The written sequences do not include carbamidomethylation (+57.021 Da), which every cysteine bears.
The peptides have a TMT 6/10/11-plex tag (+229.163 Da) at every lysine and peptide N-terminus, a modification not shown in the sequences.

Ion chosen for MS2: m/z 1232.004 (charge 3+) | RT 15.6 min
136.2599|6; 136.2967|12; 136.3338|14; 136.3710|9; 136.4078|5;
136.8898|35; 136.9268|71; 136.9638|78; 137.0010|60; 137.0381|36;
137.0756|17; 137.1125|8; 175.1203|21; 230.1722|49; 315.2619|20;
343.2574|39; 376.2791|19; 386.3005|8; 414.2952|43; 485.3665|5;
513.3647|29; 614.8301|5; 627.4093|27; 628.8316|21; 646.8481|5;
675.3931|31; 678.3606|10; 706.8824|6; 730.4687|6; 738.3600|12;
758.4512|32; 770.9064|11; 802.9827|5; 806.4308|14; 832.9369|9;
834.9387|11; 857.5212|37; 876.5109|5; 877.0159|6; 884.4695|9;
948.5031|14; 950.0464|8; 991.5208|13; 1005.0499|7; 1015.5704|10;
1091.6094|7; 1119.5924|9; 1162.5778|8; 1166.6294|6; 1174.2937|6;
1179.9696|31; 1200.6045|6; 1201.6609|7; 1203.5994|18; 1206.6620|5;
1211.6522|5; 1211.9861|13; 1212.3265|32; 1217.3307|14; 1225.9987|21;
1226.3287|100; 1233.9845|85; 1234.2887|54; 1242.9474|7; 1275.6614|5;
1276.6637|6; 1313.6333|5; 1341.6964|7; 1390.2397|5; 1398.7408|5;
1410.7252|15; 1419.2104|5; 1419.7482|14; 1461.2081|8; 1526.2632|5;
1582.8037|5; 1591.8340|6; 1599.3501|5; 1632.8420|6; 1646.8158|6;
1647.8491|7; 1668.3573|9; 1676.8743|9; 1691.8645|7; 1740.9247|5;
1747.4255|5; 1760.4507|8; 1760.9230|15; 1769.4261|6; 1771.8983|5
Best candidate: LAVNMVPFPRLHFFMPGFAPLTSRGSQQYR, probability 90%
PTMs: only the fixed ones
Molecular formula: C169[13C]4H262N45[15N]O40S2
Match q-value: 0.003
Order not fixed by the main ion series: P7-H12, P16-A19, P20-R24, G25-Y29
Explained peaks:
1226.3287 parent-NH3^3
230.1722 intact tag
414.2952 b2
343.2574 b1
857.5212 b6
758.4512 b5
513.3647 b3
627.4093 b4
1225.9987 parent-H2O^3
175.1203 y1
315.2619 a1
1410.7252 y24-NH3^2
738.3600 y6
1015.5704 b15^2
832.9369 y15^2
950.0464 b14^2
386.3005 a2
1760.4507 b29^2
1647.8491 y15-NH3
1201.6609 b19^2
877.0159 b13^2+i
1276.6637 y11-NH3+i
485.3665 a3
1582.8037 y27-NH3^2
646.8481 y11^2
1275.6614 y11-NH3
802.9827 b12^2
876.5109 b13^2

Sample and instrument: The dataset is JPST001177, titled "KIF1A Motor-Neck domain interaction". The material is from Sus scrofa. Proteins were subjected to digestion with trypsin. Instrument: LTQ Orbitrap Velos, HCD.